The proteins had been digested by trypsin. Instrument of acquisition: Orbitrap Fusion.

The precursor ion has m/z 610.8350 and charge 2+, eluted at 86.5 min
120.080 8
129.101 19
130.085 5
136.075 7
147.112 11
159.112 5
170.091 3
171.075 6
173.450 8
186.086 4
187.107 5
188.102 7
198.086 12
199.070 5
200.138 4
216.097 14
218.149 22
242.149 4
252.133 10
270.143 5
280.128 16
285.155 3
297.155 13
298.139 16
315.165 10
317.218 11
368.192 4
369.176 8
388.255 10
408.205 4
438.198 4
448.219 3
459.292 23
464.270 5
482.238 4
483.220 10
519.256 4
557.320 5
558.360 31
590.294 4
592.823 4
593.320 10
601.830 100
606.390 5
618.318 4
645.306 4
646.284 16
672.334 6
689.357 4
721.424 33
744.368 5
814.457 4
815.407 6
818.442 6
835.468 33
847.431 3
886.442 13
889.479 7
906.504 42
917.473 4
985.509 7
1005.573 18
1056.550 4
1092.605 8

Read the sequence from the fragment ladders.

In neutral form, the 2+ precursor at m/z 610.8350 has a mass of 1219.655 Da.

Stepping through the y ions from the C-terminus, beginning from water plus a proton (19.018):
y1 147.112: +128.094 = K
y2 218.149: +71.037 = A
y3 317.218: +99.069 = V
y4 388.255: +71.037 = A
y5 459.292: +71.037 = A
y6 558.360: +99.068 = V
y7 721.424: +163.064 = Y
y8 835.468: +114.044 = N
y9 906.504: +71.036 = A
y10 1005.573: +99.069 = V
y11 1092.605: +87.032 = S
From the end of the y ladder to the whole peptide (MH+): 128.06 = Q

b series, read from the N-terminus, beginning at a proton (1.007):
b2 216.097: +215.090 = a gap, perhaps N + T, or Q + S
b3 315.165: +99.068 = V

The match is the peptide QSVANYVAAVAK. Its calculated mass is 1219.656 Da.

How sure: high, 99%
Interpreted peaks: 601.83: precursor-18^2+ | 906.50: y9 | 721.42: y7 | 835.47: y8 | 558.36: y6 | 459.29: y5 | 218.15: y2 | 129.10: y1-18 | 1005.57: y10 | 298.14: b3-17 | 646.28: b6-17 | 216.10: b2 | 297.16: b3-18 | 886.44: b9-18 | 198.09: b2-18 | 147.11: y1 | 317.22: y3 | 388.26: y4 | 315.17: b3 | 483.22: b5-17 | 369.18: b4-17 | 1092.61: y11 | 188.10: a2 | 136.08: immonium Y | 985.51: b10-18 | 889.48: y9-17 | 815.41: b8-18 | 818.44: y8-17 | 159.11: int SV-28 | 130.09: y1-17 | 187.11: int SV | 199.07: b2-17 | 744.37: b7-18 | 482.24: b5-18 | 186.09: int AN | 200.14: y2-18 | 1056.55: b11-18 | 368.19: b4-18 | 645.31: b6-18 | 242.15: int VAA | 448.22: int VANY | 285.16: int VAN